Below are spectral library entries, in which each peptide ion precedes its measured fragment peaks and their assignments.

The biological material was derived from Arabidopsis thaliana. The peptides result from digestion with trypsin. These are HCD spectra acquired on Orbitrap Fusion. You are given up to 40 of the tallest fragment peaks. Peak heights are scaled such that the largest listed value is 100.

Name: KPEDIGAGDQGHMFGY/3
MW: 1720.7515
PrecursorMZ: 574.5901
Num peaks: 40
110.071 30 H immonium
120.080 11 F immonium
129.102 10
136.075 94 Y immonium
165.054 49
182.081 100 y1
193.097 36
195.087 12 GH internal
226.155 13 b2
239.102 65 y2
323.146 9 QGH internal
326.128 16 GHM internal
342.129 21 PED internal
452.213 9 b4-H2O
455.211 9 PEDI internal
470.223 22 b4
473.196 9 GHMF internal
580.276 10
580.771 16
583.305 25 b5
589.282 66
594.275 17 b12-H2O(2+)
603.279 95 b12(2+)
626.234 9
630.800 14
640.327 85 b6
654.800 9
668.799 35 b13(2+)
711.274 9
711.365 24 b7
728.333 15
742.330 17 b14(2+)
768.387 18 b8
770.842 25 b15(2+)
773.302 13
822.324 10 y7-NH3
830.322 10
883.409 21 b9
1011.415 15
1068.487 33 b11
Posterior probability: 0.99